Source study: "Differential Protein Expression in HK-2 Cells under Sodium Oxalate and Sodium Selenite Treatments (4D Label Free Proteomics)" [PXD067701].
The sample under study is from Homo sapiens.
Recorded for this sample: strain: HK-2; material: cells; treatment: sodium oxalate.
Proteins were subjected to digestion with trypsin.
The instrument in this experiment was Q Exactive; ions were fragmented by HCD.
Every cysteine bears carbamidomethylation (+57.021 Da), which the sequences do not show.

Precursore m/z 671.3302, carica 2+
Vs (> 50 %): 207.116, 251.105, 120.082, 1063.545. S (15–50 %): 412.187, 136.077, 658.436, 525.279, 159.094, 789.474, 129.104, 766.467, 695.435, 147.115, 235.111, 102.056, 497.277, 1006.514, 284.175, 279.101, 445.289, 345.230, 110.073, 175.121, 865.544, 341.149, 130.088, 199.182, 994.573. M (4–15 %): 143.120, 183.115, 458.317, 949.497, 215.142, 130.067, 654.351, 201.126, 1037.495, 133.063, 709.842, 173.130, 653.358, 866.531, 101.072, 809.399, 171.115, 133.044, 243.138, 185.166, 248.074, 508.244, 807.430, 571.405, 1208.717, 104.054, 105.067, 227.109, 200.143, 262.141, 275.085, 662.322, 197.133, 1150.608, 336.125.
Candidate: DYGGCMSLIAVR
Posterior probability: 99%
Alternative assignments: none
PTMs: only the fixed ones
Molecular formula: C56H92N16O18S2
Precursor error: +18.0 ppm
Cleavages seen: 9 of 11
Residues whose order the peaks leave open: D1-Y2, A10-V11
Labelled peaks: 104.05 (Imm-M); 133.04 (Imm-C(cam)); 136.08 (Imm-Y); 175.12 (y1); 251.11 (a2); 275.09 (int GGC); 279.10 (b2); 336.13 (b3); 345.23 (y3); 458.32 (y4); 571.41 (y5); 658.44 (y6); 662.32 (prec-H2O++); 789.47 (y7); 949.50 (y8); 1006.51 (y9); 1063.55 (y10)